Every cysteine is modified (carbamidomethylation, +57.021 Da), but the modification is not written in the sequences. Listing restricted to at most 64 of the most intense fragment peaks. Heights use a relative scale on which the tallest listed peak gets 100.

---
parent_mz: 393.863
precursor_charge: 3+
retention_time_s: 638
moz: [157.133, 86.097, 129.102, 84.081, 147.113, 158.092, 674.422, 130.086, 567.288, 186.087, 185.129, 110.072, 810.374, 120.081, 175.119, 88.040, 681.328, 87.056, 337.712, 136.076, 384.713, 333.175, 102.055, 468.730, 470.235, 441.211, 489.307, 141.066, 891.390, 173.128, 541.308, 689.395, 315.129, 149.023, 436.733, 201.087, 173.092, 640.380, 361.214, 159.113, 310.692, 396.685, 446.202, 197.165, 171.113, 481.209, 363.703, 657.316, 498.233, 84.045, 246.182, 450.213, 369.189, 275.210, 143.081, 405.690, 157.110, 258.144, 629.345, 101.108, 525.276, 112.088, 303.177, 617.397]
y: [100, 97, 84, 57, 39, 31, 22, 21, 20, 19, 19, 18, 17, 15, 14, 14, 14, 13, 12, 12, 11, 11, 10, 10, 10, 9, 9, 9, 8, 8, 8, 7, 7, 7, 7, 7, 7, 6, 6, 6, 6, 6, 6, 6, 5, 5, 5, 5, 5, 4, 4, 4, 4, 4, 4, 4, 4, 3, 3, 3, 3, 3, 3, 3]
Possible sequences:
1) AINAENPHGEK (99%)
Modified residues: none; Elemental formula: C49H78N16O18; Calculated mass: 1178.5680 Da; Intensity explained: 70%; Bonds covered: 8 of 10; Order taken from the database: A1-I2, G9-E10
Peak assignments: 157.133 [a2] | 86.097 [imm L/I] | 129.102 [y1-H2O] | 84.081 [imm K-NH3] | 147.113 [y1] | 158.092 [internal-NA-CO] | 130.086 [y1-NH3] | 567.288 [y5] | 186.087 [internal-NA] | 185.129 [b2] | 110.072 [imm H] | 810.374 [y7] | 681.328 [y6] | 87.056 [imm N] | 333.175 [y3] | 102.055 [imm E] | 470.235 [y4] | 441.211 [y8^2] | 315.129 [internal-NAE] | 201.087 [internal-AE] | 173.092 [internal-AE-CO] | 396.685 [y7-H2O^2] | 498.233 [y9^2] | 84.045 [imm E-H2O] | 405.690 [y7^2] | 258.144 [y2-H2O] | 101.108 [imm K]

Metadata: Digested with trypsin.